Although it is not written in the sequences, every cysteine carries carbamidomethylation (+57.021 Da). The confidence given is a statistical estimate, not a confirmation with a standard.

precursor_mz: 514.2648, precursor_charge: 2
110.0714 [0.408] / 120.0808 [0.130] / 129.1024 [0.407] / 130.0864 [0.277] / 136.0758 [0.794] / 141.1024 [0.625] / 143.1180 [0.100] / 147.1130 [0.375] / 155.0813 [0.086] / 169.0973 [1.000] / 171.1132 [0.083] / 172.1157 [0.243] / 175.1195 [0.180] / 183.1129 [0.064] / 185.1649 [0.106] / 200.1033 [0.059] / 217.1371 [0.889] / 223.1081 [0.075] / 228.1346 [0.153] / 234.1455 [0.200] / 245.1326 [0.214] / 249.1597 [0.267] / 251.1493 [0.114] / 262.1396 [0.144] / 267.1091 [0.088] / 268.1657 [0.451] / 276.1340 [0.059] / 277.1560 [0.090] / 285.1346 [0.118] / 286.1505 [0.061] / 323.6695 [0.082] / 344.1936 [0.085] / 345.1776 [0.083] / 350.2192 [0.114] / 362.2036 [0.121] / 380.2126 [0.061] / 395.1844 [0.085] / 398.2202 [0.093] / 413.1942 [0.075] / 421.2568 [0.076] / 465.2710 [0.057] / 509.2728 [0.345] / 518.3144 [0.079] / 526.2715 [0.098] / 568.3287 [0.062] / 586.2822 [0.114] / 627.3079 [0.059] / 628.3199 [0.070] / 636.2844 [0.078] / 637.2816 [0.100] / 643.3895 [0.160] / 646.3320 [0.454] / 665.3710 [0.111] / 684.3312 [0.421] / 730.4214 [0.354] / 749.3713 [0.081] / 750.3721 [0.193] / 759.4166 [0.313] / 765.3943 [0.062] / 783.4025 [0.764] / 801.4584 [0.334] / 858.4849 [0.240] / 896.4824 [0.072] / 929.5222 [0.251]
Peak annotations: 175.1195 (y1 +R), 526.2715 (y4 +TSY), 627.3079 (y5 +T), 684.3312 (y6 +G), 783.4025 (y7 +V), 896.4824 (y8 +I), 245.1326 (b2 +MI), 765.3943 (y7-H2O), 217.1371 (a2), 136.0758 (immonium Y)
Interpretation: MIVGTTSYR
P(correct): 99%
Chemical formula: C44H74N12O14S
Error: -1.7 ppm
Explained intensity: 26%

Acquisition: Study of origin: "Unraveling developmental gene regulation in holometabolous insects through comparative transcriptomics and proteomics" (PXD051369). In terms of species, the sample is from Bombyx mori. Recorded for this sample: material: whole animal; time: egg, freshly laid (white); stage: egg. The proteins underwent trypsin digestion. Acquisition: HCD on Orbitrap Exploris 480.